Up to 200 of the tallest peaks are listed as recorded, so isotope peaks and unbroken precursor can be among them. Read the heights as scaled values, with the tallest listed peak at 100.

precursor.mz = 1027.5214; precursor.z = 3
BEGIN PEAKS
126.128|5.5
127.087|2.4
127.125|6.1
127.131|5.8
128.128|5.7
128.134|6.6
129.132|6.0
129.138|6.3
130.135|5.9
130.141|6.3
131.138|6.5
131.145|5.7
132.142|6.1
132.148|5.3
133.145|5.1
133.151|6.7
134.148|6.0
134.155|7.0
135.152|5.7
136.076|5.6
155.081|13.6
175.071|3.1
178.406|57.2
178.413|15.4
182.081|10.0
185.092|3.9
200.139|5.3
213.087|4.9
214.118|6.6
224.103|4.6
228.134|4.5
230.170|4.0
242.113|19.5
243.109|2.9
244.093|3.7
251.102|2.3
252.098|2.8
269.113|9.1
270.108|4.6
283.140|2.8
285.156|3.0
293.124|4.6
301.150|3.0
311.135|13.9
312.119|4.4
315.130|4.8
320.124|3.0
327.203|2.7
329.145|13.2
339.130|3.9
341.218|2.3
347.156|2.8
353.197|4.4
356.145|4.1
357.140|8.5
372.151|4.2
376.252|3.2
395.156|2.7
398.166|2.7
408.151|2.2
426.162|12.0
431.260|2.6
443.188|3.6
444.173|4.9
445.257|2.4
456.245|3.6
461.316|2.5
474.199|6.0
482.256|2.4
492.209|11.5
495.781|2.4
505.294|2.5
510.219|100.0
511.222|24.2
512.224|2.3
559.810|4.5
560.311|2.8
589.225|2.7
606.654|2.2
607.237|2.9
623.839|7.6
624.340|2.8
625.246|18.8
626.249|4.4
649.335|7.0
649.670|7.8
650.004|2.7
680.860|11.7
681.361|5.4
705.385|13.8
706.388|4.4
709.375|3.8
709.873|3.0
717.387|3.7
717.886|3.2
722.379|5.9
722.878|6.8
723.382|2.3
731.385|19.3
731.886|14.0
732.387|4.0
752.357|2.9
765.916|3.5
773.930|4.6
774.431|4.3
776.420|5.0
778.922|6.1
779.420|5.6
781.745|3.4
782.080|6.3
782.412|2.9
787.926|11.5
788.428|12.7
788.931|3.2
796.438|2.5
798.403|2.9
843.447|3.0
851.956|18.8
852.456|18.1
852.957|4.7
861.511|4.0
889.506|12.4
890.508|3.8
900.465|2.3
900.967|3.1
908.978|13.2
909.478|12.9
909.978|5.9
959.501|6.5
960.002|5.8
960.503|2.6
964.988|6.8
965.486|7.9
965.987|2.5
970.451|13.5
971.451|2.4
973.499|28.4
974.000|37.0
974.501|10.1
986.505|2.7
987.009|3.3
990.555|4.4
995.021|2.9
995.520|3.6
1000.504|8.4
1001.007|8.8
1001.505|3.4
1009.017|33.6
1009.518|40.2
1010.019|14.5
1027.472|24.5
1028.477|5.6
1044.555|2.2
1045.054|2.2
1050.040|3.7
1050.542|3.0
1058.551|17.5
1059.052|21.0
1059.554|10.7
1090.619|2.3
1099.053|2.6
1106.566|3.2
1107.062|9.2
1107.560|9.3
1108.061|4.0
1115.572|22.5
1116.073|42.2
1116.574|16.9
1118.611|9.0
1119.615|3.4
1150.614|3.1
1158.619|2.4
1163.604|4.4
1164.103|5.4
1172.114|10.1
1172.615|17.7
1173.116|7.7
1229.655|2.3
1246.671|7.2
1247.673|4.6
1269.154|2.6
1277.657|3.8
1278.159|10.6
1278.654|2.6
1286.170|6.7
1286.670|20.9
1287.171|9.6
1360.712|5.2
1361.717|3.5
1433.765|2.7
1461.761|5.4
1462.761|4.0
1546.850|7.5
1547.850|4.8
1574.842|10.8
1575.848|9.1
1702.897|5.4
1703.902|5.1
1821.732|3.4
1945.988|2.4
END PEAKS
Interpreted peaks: 126.128 (reporter ion); 127.087 (int. PG-CO); 127.125 (reporter ion); 127.131 (reporter ion); 128.128 (reporter ion); 128.134 (reporter ion); 129.132 (reporter ion); 129.138 (reporter ion); 130.135 (reporter ion); 130.141 (reporter ion); 131.138 (reporter ion); 131.145 (reporter ion); 132.142 (reporter ion); 132.148 (reporter ion); 133.145 (reporter ion); 133.151 (reporter ion); 134.148 (reporter ion); 134.155 (reporter ion); 135.152 (reporter ion); 136.076 (immonium Y); 155.081 (int. PG); 175.071 (int. SS); 182.081 (y1); 185.092 (int. DP-CO); 200.139 (int. NL-CO); 213.087 (int. DP); 214.118 (int. VN); 224.103 (int. PGS-H2O); 228.134 (int. NL); 242.113 (int. PGS); 243.109 (int. QN); 244.093 (int. NE); 251.102 (y2-H2O); 269.113 (y2); 270.108 (int. DPG); 285.156 (int. AVN); 315.130 (int. NEA); 327.203 (int. VNL); 329.145 (int. PGSS); 341.218 (int. NLL); 353.197 (b3(2+)); 356.145 (y3); 357.140 (int. DPGS); 372.151 (int. QNE); 395.156 (y4-H2O); 443.188 (int. QNEA); 445.257 (b5(2+)); 456.245 (int. NLLD); 461.316 (b1); 492.209 (y5-H2O); 495.781 (b6(2+)); 510.219 (y5); 511.222 (y5 isotope); 512.224 (y5 2nd isotope); 559.810 (b7(2+)); 560.311 (b7(2+) isotope); 607.237 (y6-H2O); 623.839 (b8(2+)); 624.340 (b8(2+) isotope); 625.246 (y6); 626.249 (y6 isotope); 680.860 (b9(2+)); 681.361 (b9(2+) isotope); 705.385 (b3); 706.388 (b3 isotope); 722.379 (b10-H2O(2+)); 722.878 (b10-NH3(2+)); 723.382 (b10-NH3(2+) isotope); 731.385 (b10(2+)); 731.886 (b10(2+) isotope); 732.387 (b10(2+) 2nd isotope); 776.420 (b4); 778.922 (b11-H2O(2+)); 779.420 (b11-H2O(2+) isotope); 787.926 (b11(2+)); 788.428 (b11(2+) isotope); 788.931 (b11(2+) 2nd isotope); 843.447 (b12-NH3(2+)); 851.956 (b12(2+)); 852.456 (b12(2+) isotope); 852.957 (b12(2+) 2nd isotope); 861.511 (a5); 889.506 (b5); 890.508 (b5 isotope); 900.465 (b13-NH3(2+)); 900.967 (b13-NH3(2+) isotope); 908.978 (b13(2+)); 909.478 (b13(2+) isotope); 909.978 (b13(2+) 2nd isotope); 964.988 (b14-NH3(2+)); 965.486 (b14-NH3(2+) isotope); 965.987 (b14-NH3(2+) 2nd isotope); 973.499 (b14(2+)); 974.000 (b14(2+) isotope); 974.501 (b14(2+) 2nd isotope); 990.555 (b6); 1000.504 (b15-NH3(2+)); 1001.007 (b15-NH3(2+) isotope); 1001.505 (b15-NH3(2+) 2nd isotope); 1009.017 (b15(2+)); 1009.518 (b15(2+) isotope); 1010.019 (b15(2+) 2nd isotope); 1050.040 (b16-NH3(2+)); 1050.542 (b16-NH3(2+) isotope); 1058.551 (b16(2+)); 1059.052 (b16(2+) isotope); 1059.554 (b16(2+) 2nd isotope); 1090.619 (a7); 1106.566 (b17-H2O(2+)); 1107.062 (b17-NH3(2+)); 1107.560 (b17-NH3(2+) isotope); 1108.061 (b17-NH3(2+) 2nd isotope); 1115.572 (b17(2+)); 1116.073 (b17(2+) isotope); 1116.574 (b17(2+) 2nd isotope); 1118.611 (b7); 1119.615 (b7 isotope); 1163.604 (b18-NH3(2+)); 1164.103 (b18-NH3(2+) isotope); 1172.114 (b18(2+)); 1172.615 (b18(2+) isotope); 1173.116 (b18(2+) 2nd isotope); 1229.655 (b8-NH3); 1246.671 (b8); 1247.673 (b8 isotope); 1277.657 (b20-NH3(2+)); 1278.159 (b20-NH3(2+) isotope); 1278.654 (b20-NH3(2+) 2nd isotope); 1286.170 (b20(2+)); 1360.712 (b9); 1361.717 (b9 isotope); 1433.765 (a10); 1461.761 (b10); 1462.761 (b10 isotope); 1546.850 (a11); 1547.850 (a11 isotope); 1574.842 (b11); 1575.848 (b11 isotope); 1702.897 (b12); 1703.902 (b12 isotope); 1945.988 (b14)
First choice: (+304.21)-REDAITQQNTIQNEAVNLLDPGSSY (confidence 0.99)
Error: +1.3 ppm | Intensity explained: 78% | Backbone bonds with an ion: 22 of 24 | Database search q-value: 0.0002 | Protein match: PRKC apoptosis WT1 regulator protein (PAWR, Q96IZ0) | Specificity: one end was not made by the enzyme | Stretches of unproven order: E2-D3, P21-G22

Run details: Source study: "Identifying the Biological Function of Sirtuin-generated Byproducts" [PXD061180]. The sample was taken from Homo sapiens. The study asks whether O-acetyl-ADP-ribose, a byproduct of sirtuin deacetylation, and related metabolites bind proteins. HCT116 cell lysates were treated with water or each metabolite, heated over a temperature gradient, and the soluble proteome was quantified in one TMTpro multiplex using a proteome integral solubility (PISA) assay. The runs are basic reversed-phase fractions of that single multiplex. Sample conditions: strain: HCT116; material: cell lysate; extract: soluble fraction after 48-58 °C heat gradient; multiplexed treatments: water control, O-acetyl-ADP-ribose, ADP-ribose, nicotinamide, NAD, AMP (1 mM each). Proteins were subjected to digestion with trypsin. Instrument used: Orbitrap Fusion Lumos. Fragmentation used: HCD.